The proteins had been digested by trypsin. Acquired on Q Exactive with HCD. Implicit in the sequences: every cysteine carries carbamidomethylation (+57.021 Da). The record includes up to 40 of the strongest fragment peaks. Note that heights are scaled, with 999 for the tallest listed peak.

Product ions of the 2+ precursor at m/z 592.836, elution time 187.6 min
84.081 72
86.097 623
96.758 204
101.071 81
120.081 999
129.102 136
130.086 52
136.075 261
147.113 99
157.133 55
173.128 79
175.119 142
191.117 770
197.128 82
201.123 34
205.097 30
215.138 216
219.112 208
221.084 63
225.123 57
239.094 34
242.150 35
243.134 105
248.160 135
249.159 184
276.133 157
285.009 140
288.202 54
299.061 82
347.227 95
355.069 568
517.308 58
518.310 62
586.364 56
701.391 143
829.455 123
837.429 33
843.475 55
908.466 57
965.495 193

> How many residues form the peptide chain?
The peptide has 10 residues.

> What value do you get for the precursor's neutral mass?
Multiplying (m/z − 1.00728) by 2 gives a neutral mass of 1183.657 Da.

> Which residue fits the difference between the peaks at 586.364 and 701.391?
The peaks are 115.027 apart, matching aspartate (D) with residue mass 115.027.

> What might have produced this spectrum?
ELLQDNALIR
Confidence: 0.99

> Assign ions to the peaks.
86.097 (imm L/I) | 101.071 (imm Q) | 175.119 (y1) | 215.138 (a2) | 225.123 (b2-H2O) | 243.134 (b2) | 288.202 (y2) | 586.364 (y5) | 701.391 (y6) | 829.455 (y7)
Looks chimeric with: AFGADEFVVTK, charge 2, m/z 592.30; its peaks: 147.113 (y1) | 219.112 (b2) | 248.160 (y2) | 276.133 (b3) | 347.227 (y3) | 837.429 (y7) | 908.466 (y8) | 965.495 (y9)